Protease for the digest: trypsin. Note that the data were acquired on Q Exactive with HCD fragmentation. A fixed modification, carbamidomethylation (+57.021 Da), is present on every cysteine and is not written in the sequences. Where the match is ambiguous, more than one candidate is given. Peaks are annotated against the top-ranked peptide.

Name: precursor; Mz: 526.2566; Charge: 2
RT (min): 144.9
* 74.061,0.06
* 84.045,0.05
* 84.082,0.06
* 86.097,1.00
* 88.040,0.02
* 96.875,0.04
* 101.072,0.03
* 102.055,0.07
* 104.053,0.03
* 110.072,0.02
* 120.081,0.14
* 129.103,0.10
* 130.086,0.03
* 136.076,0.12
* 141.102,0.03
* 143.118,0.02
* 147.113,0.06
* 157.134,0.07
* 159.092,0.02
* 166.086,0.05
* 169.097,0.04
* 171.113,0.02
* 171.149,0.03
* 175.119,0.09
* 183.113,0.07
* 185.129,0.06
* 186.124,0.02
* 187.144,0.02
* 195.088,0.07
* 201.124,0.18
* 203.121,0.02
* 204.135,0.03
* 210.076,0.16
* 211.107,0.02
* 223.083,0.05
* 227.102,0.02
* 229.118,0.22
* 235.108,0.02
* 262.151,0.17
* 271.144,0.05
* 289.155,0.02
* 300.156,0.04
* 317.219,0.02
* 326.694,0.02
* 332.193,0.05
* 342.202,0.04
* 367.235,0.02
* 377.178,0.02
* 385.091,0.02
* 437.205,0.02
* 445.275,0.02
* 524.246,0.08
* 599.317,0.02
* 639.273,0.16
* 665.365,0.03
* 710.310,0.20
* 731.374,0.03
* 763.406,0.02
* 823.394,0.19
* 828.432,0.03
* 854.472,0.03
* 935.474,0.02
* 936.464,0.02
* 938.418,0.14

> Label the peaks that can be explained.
{"175.119": "y1 +R", "262.151": "y2 +S", "377.178": "y3 +N(+0.98)", "524.246": "y4 +F", "639.273": "y5 +D", "710.310": "y6 +A", "823.394": "y7 +L", "938.418": "y8 +D", "229.118": "b2 +ID", "342.202": "b3 +L", "211.107": "b2-H2O", "201.124": "a2", "157.134": "internal LA-CO", "185.129": "internal LA", "300.156": "internal DLA", "86.097": "imm. L/I", "88.040": "imm. D", "120.081": "imm. F"}

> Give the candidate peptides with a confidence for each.
IDLADFN(+0.98)SR - 0.99

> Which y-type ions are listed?
y1, y2, y3, y4, y5, y6, y7 and y8.

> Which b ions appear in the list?
b2 and b3.

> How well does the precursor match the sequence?
Taking 526.2564 as the calculated m/z, the error equals +0.4 ppm.